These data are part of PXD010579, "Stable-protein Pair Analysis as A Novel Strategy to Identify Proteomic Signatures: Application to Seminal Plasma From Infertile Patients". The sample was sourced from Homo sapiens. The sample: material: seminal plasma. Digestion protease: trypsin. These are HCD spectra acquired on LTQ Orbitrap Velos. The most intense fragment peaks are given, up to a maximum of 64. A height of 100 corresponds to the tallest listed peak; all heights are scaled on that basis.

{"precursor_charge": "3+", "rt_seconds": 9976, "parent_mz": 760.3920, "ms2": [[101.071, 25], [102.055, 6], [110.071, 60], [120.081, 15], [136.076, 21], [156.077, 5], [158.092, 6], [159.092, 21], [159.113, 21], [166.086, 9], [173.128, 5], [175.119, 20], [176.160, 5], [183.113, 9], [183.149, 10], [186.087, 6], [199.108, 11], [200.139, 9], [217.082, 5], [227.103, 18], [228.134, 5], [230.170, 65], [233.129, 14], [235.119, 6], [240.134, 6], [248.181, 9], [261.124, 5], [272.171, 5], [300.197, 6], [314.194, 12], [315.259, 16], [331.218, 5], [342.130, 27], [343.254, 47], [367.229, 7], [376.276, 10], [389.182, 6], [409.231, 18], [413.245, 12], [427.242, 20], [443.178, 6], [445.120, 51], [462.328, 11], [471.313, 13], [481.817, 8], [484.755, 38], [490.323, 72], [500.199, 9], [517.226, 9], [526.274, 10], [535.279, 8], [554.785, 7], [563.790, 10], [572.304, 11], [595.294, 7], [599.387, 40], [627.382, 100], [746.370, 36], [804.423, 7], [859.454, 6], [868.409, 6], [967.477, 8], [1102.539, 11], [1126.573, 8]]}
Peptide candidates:
* (tmt)-LQC(cam)DLQDPIVC(cam)LADHPR, probability 90%
Elemental formula: C94[13C]4H160N27[15N]O30S2 | Mass error: +6.2 ppm | Matched intensity: 32% | Bond coverage: 11 of 16 | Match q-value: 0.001 | Source protein: Adhesion G-protein coupled receptor G2 (ADGRG2, Q8IZP9) | Protein positions: 235-251 | Observed mass: 2278.154 Da
Ion assignments: [(101.07, "imm. Q"), (110.07, "imm. H"), (158.09, "y1-NH3"), (175.12, "y1"), (230.17, "whole tag"), (272.17, "y2"), (315.26, "a1"), (343.25, "b1"), (409.23, "y3"), (471.31, "b2"), (595.29, "y5"), (746.37, "b4"), (859.45, "b5"), (868.41, "y7"), (967.48, "y8"), (1102.54, "b7")]